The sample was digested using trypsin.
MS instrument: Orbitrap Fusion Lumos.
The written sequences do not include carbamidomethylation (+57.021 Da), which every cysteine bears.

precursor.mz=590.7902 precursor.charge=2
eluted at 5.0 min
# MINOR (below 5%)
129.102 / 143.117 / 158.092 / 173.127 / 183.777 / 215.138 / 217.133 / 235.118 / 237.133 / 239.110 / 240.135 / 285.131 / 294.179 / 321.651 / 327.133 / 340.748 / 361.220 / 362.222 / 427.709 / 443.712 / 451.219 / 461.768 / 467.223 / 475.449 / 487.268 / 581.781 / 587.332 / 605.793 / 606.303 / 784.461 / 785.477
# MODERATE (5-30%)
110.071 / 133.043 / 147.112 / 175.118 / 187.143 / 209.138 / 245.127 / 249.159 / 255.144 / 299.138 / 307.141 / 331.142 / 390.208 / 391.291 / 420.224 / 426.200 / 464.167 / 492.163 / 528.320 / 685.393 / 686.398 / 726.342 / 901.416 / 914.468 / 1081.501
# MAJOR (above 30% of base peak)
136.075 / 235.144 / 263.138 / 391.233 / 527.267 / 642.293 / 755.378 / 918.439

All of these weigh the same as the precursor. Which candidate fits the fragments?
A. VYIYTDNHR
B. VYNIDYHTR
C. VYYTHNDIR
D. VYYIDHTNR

Candidate D.

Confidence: confident
Explained peaks: 918.439 is y7, 136.075 is imm. Y, 235.144 is a2, 755.378 is y6, 527.267 is y4, 642.293 is y5, 263.138 is b2, 1081.501 is y8, 175.118 is y1, 110.071 is imm. H, 299.138 is internal YY-CO, 390.208 is y3, 901.416 is y7-NH3, 426.200 is b3, 245.127 is b2-H2O, 321.651 is y5 2+, 467.223 is internal IDHT, 158.092 is y1-NH3, 581.781 is prec-H2O 2+, 327.133 is internal YY